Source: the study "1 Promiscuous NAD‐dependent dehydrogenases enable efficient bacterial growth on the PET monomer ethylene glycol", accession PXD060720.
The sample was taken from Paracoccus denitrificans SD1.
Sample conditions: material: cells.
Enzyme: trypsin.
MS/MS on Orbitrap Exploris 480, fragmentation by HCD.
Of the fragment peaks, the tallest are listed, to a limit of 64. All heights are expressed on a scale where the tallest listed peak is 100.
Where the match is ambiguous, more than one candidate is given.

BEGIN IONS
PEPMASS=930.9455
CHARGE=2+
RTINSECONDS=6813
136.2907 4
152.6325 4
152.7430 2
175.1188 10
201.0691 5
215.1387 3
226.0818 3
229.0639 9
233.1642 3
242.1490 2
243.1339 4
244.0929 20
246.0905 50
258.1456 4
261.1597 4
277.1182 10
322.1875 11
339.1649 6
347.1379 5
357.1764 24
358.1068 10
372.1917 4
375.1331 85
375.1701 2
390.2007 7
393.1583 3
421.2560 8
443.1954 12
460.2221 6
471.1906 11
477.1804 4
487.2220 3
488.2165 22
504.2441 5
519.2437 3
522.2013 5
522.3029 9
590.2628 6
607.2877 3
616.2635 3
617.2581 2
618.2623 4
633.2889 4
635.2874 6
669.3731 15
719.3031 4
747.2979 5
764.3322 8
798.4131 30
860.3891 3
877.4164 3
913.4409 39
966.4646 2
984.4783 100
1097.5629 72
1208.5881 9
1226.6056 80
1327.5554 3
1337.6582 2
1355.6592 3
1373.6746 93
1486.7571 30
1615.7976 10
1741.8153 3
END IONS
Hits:
  MNELFEIADEFTVFR (0.99)
Calculated mass: 1859.8764 Da | Intensity explained: 92% | Cleavages seen: 13 of 14 | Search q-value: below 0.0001 | Order not shown by the fragments: M1-N2
Fragment ions:
984.4783  y(8)
1373.6746  y(11)
375.1331  b(3)
1226.6056  y(10)
1097.5629  y(9)
246.0905  b(2)
913.4409  y(7)
798.4131  y(6)
1486.7571  y(12)
357.1764  internal-NEL
488.2165  b(4)
244.0929  internal-NE
669.3731  y(5)
471.1906  b(4)-NH3
322.1875  y(2)
175.1188  y(1)
277.1182  internal-FE
358.1068  b(3)-NH3
1615.7976  y(13)
1208.5881  y(10)-H2O
522.3029  y(4)
229.0639  b(2)-NH3
764.3322  b(6)
421.2560  y(3)
390.2007  internal-ELF
460.2221  a(4)
339.1649  internal-NEL-H2O
635.2874  b(5)
747.2979  b(6)-NH3
347.1379  a(3)
504.2441  internal-NELF
243.1339  internal-EL
261.1597  internal-LF
372.1917  internal-ELF-H2O
618.2623  b(5)-NH3
877.4164  b(7)
519.2437  internal-ELFE
226.0818  internal-NE-H2O
860.3891  b(7)-NH3
607.2877  a(5)
1355.6592  y(11)-H2O
215.1387  internal-EL-CO
233.1642  internal-LF-CO
966.4646  y(8)-H2O